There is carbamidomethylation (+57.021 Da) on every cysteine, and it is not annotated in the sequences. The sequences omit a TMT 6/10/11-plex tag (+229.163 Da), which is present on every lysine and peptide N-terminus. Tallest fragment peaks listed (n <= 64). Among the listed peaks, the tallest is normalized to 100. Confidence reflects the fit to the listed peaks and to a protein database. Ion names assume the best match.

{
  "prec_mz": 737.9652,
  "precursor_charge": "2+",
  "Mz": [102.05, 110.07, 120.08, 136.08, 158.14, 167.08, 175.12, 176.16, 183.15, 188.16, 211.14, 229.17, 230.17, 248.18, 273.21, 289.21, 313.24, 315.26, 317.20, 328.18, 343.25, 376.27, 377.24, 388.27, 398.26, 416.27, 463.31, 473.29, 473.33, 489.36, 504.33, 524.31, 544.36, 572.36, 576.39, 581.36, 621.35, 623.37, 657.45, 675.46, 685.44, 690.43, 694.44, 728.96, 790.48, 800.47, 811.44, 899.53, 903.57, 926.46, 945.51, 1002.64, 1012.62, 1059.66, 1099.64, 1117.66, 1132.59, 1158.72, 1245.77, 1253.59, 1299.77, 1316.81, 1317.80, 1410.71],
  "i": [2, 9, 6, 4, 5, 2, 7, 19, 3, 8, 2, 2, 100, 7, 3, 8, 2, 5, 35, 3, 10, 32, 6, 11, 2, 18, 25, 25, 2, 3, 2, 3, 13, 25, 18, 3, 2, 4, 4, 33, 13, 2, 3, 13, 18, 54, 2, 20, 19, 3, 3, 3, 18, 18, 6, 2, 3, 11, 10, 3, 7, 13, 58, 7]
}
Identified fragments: whole tag (230.17) | a(1) (289.21) | b(1) (317.20) | internal VLD (328.18) | y(1) (376.27) | a(2) (388.27) | b(2)-H2O (398.26) | b(2) (416.27) | y(2) (463.31) | b(3) (473.29) | a(4) (544.36) | b(4) (572.36) | y(3) (576.39) | y(4)-H2O (657.45) | y(4) (675.46) | b(5) (685.44) | prec-H2O++ (728.96) | y(5) (790.48) | b(6) (800.47) | b(7) (899.53) | y(6) (903.57) | y(7) (1002.64) | b(8) (1012.62) | y(8) (1059.66) | b(9) (1099.64) | y(9) (1158.72)
Best hit: SVGVLDVLSK - 0.99
PTMs: only the fixed ones; Intensity explained: 70%; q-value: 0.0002; Source protein: Uncharacterized protein (NEMVEDRAFT_v1g248894, A8DVA3); Position in protein: 4-13; Measured neutral mass: 1473.916 Da

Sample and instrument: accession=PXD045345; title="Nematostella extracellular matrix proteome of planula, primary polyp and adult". Source species: Nematostella vectensis. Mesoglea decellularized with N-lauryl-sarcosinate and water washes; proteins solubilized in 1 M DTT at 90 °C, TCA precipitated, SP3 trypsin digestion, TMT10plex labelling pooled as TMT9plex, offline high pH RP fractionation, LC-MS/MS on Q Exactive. Experimental condition: material: decellularized mesoglea (extracellular matrix). The proteins had been digested by trypsin. The instrument used was Q Exactive.